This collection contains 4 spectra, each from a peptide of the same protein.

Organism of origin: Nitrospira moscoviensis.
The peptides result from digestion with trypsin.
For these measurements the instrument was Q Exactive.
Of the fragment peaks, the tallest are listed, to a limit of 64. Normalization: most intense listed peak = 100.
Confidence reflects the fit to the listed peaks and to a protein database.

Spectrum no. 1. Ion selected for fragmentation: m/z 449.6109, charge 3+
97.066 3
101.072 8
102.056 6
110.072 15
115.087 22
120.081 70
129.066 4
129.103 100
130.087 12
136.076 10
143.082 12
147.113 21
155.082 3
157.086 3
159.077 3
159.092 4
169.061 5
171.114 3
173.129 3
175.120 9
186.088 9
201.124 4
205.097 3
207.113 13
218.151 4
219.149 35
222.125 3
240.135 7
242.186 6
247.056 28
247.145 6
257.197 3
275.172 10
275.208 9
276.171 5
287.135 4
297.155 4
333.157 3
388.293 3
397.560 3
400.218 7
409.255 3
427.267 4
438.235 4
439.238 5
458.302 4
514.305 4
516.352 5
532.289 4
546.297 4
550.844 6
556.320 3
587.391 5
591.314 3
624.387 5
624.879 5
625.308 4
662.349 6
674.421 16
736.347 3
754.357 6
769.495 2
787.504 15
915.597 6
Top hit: VFGQKLSAGALKK
How sure: 99%
Not ruled out: n/a
Peak labels: [(129.10, "y1-H2O+"), (120.08, "Imm-F"), (219.15, "a2+"), (147.11, "y1+"), (674.42, "y7+"), (787.50, "y8+"), (130.09, "y1-NH3+"), (275.21, "y2+"), (101.07, "Imm-Q"), (915.60, "y9+"), (247.15, "b2+"), (550.84, "y11++"), (276.17, "a3+"), (516.35, "y5+"), (587.39, "y6+"), (427.27, "internal GQKL"), (458.30, "y9++"), (287.14, "internal SAGA"), (388.29, "y3+"), (333.16, "internal FGQ"), (257.20, "y2-H2O+"), (769.50, "y8-H2O+")]

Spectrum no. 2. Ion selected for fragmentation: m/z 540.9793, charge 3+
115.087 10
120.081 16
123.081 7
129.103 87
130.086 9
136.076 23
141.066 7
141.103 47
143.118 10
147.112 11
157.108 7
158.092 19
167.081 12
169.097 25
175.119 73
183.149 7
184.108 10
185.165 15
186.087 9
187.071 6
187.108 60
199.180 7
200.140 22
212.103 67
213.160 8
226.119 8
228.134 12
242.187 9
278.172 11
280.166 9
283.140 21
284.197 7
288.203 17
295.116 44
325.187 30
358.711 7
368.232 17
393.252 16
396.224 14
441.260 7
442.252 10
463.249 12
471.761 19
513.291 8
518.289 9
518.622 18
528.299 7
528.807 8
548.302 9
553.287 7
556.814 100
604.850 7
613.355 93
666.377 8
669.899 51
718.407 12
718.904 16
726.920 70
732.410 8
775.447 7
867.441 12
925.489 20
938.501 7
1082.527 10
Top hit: APNLLGLPERAGKER
How sure: 99%
Not ruled out: n/a
Peak labels: [(556.81, "y10++"), (613.36, "y11++"), (175.12, "y1+"), (726.92, "y13++"), (212.10, "internal PN"), (669.90, "y12++"), (141.10, "a2+"), (325.19, "internal PNL"), (169.10, "b2+"), (200.14, "internal NL-CO"), (283.14, "b3+"), (925.49, "y8-NH3+"), (471.76, "y8++"), (158.09, "y1-NH3+"), (368.23, "a4+"), (718.90, "y13-NH3++ isotope"), (396.22, "b4+"), (228.13, "internal NL"), (463.25, "y8-NH3++"), (718.41, "y13-NH3++"), (184.11, "internal PN-CO"), (548.30, "y10-NH3++"), (775.45, "y14++"), (284.20, "internal LLG"), (358.71, "y6++"), (528.30, "y9++"), (157.11, "y1-H2O+")]

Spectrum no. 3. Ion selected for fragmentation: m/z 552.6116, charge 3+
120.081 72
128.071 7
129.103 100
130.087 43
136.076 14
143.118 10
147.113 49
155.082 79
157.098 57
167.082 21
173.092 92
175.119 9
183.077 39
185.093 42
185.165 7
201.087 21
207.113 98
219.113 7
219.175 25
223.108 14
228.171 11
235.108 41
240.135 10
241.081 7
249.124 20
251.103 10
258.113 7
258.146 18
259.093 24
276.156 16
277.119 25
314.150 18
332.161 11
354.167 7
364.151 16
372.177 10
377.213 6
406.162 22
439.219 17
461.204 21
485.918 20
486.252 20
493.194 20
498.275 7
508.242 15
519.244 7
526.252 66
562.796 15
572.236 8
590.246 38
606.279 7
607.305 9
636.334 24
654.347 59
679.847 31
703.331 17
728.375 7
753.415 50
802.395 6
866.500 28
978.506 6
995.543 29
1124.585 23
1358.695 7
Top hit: EAPSFEEIVKSYEK
How sure: 99%
Not ruled out: n/a
Peak labels: [(129.10, "y1-H2O+"), (207.11, "internal SF-CO"), (173.09, "a2+"), (120.08, "Imm-F"), (526.25, "y4+"), (654.35, "y5+"), (157.10, "internal PS-CO"), (753.42, "y6+"), (147.11, "y1+"), (130.09, "y1-NH3+"), (185.09, "internal PS"), (235.11, "internal SF"), (183.08, "b2-H2O+"), (590.25, "internal PSFEE"), (679.85, "y11++"), (995.54, "y8+"), (866.50, "y7+"), (277.12, "internal FE"), (259.09, "internal EE"), (636.33, "y10++"), (1124.59, "y9+"), (406.16, "internal FEE"), (461.20, "internal PSFE"), (201.09, "b2+"), (167.08, "internal PS-H2O"), (486.25, "y12+++ isotope"), (493.19, "internal SFEE"), (249.12, "internal FE-CO"), (485.92, "y12+++"), (258.15, "y2-H2O+"), (314.15, "internal PSF-H2O"), (703.33, "internal PSFEEI"), (439.22, "y3+"), (276.16, "y2+"), (364.15, "internal SFE"), (562.80, "y9++"), (508.24, "y4-H2O+"), (136.08, "Imm-Y"), (223.11, "internal SY-CO"), (228.17, "internal VK"), (332.16, "internal PSF"), (251.10, "internal SY"), (372.18, "internal EEI"), (241.08, "internal EE-H2O"), (1358.70, "y11+"), (519.24, "internal FEEI"), (498.28, "y8++"), (728.38, "y12++"), (354.17, "internal EEI-H2O"), (377.21, "y6++")]

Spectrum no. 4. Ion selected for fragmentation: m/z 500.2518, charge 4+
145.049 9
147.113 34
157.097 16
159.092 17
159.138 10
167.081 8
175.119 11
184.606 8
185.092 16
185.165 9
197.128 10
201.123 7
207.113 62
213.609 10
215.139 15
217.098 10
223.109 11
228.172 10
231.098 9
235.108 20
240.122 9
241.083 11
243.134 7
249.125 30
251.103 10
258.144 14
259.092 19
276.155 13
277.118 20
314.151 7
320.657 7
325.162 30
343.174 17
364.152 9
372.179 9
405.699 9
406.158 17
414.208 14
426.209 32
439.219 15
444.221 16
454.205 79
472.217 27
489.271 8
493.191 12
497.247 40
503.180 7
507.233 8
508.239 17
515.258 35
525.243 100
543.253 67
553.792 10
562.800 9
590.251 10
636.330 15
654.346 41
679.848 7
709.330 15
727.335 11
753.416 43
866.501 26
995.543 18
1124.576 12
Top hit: EGREAPSFEEIVKSYEK
How sure: 99%
Not ruled out: n/a
Peak labels: [(525.24, "b5-H2O+"), (454.21, "b4-H2O+"), (543.25, "b5+"), (207.11, "internal SF-CO"), (753.42, "y6+"), (654.35, "y5+"), (515.26, "a5+"), (147.11, "y1+"), (325.16, "b3-H2O+"), (249.13, "internal FE-CO"), (472.22, "b4+"), (866.50, "y7+"), (277.12, "internal FE"), (235.11, "internal SF"), (259.09, "internal EE"), (995.54, "y8+"), (343.17, "b3+"), (508.24, "y4-H2O+"), (157.10, "internal PS-CO"), (185.09, "internal PS"), (444.22, "a4+"), (636.33, "y10++"), (709.33, "b7-H2O+"), (439.22, "y3+"), (215.14, "internal EI-CO"), (258.14, "y2-H2O+"), (414.21, "internal GREA"), (276.16, "y2+"), (1124.58, "y9+"), (493.19, "internal SFEE"), (223.11, "internal SY-CO"), (727.34, "b7+"), (241.08, "internal EE-H2O"), (590.25, "internal PSFEE"), (217.10, "internal SF-H2O"), (228.17, "internal VK"), (251.10, "internal SY"), (553.79, "y9-H2O++"), (372.18, "internal EEI"), (231.10, "internal EE-CO"), (364.15, "internal SFE"), (562.80, "y9++"), (489.27, "y8-H2O++"), (167.08, "internal PS-H2O"), (679.85, "y11++"), (243.13, "internal EI"), (320.66, "b6++")]

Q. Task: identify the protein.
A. Putative dihem cytochrome c (NITMOv2_3642, A0A0K2GGR8).

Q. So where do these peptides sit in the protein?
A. APNLLGLPERAGKER (181-195), EGREAPSFEEIVKSYEK (283-299), EAPSFEEIVKSYEK (286-299), VFGQKLSAGALKK (407-419).

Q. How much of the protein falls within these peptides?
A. Covered: 45 of 437 residues = 10%.